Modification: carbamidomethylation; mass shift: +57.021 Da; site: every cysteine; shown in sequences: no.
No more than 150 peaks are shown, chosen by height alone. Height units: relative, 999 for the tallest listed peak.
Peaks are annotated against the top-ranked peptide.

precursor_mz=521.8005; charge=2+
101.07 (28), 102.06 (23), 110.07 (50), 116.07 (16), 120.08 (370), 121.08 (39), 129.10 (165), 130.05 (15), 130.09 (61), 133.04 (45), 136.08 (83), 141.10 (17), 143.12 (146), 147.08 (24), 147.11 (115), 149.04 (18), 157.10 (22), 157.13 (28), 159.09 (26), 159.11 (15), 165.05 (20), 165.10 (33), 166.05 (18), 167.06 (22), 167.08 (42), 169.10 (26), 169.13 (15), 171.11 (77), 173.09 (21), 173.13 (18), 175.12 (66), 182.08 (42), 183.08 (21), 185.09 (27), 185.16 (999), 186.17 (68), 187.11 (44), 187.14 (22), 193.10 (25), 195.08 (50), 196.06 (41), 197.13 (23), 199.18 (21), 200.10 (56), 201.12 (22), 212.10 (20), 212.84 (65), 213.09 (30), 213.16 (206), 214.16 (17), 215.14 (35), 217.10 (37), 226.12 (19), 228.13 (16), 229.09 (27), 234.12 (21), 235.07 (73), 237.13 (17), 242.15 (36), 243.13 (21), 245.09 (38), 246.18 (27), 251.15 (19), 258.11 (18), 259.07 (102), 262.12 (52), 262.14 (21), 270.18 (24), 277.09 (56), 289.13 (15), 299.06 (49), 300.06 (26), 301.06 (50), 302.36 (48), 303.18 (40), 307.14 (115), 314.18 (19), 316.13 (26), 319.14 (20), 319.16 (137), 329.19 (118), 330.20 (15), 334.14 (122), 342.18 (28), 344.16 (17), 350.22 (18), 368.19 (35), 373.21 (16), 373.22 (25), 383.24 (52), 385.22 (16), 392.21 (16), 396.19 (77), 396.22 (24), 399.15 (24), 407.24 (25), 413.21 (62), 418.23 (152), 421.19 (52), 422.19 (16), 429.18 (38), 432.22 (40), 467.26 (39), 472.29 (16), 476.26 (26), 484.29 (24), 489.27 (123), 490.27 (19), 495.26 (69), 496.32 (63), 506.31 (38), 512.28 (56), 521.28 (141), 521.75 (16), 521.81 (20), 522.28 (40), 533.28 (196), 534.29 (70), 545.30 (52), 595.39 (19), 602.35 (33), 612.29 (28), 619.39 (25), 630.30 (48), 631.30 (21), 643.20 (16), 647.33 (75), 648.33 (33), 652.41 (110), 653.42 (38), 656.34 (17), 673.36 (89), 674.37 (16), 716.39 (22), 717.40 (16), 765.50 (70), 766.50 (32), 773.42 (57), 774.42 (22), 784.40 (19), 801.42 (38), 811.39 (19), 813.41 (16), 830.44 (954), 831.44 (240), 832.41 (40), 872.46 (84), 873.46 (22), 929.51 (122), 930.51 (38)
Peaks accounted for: 147.11 is y1 +K | 262.14 is y2 +D | 319.16 is y3 +G | 418.23 is y4 +V | 489.27 is y5 +A | 602.35 is y6 +L | 716.39 is y7 +N | 773.42 is y8 +G | 830.44 is y9 +G | 929.51 is y10 +V | 213.16 is b2 +LV | 270.18 is b3 +G | 129.10 is y1-H2O | 130.09 is y1-NH3 | 813.41 is y9-NH3 | 185.16 is a2 | 228.13 is internal-AVG | 229.09 is internal-GGN | 342.18 is internal-GGNL | 186.17 is a2+i | 214.16 is b2+i | 490.27 is y5+i | 717.40 is y7+i | 774.42 is y8+i | 831.44 is y9+i | 930.51 is y10+i
Matches:
1. LVGGNLAVGDK - 99%
Chemical formula: C45H79N13O15
Error: +4.4 ppm
Matched intensity: 41%
Taxon: Legionella pneumophila
Cleavage: one end was not made by the enzyme
Order not fixed by the main ion series: none

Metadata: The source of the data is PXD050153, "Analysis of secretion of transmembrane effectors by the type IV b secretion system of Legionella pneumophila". Sample from Legionella pneumophila. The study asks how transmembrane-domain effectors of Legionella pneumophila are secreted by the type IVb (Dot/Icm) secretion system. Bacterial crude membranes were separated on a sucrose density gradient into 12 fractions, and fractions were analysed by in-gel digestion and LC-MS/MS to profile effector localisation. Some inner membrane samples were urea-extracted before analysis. Cleaved with trypsin. Instrument: Q Exactive; fragmentation: HCD.